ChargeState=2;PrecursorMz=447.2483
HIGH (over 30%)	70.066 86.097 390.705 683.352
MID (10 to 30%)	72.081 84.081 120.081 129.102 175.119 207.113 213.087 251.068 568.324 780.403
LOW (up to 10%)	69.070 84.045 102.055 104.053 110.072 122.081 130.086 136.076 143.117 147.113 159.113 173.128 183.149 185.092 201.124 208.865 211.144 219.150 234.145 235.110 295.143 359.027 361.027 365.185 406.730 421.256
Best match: LPDFFVR
Estimated confidence: high, 99%
Competing matches: n/a
Modified residues: none; Elemental formula: C44H64N10O10; Calculated mass: 892.4807 Da; Error: +1.5 ppm; Intensity explained: 73%; Bond coverage: 5 of 6; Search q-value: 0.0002; Neutral mass: 892.482 Da; Stretches of unproven order: F5-V6
Ion assignments: y1+ 175.119, y3+ 421.256, y4+ 568.324, y5+ 683.352, y6+ 780.403, y6++ 390.705, b2+ 211.144, a2+ 183.149, internal-PD-CO 185.092, internal-PD 213.087, internal-FF 295.143, imm. P 70.066, imm. V 72.081, imm. L/I 86.097, imm. F 120.081

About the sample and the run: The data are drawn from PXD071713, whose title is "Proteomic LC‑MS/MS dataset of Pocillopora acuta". Organism(s): Pocillopora acuta. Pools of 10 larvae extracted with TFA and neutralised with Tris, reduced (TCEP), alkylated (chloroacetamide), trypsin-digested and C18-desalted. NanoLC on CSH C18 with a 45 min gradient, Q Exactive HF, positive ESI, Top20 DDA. Experimental condition: material: whole larvae (pool of 10); time: planula larva. The proteins underwent trypsin digestion. Recorded with HCD fragmentation (instrument: Q Exactive HF).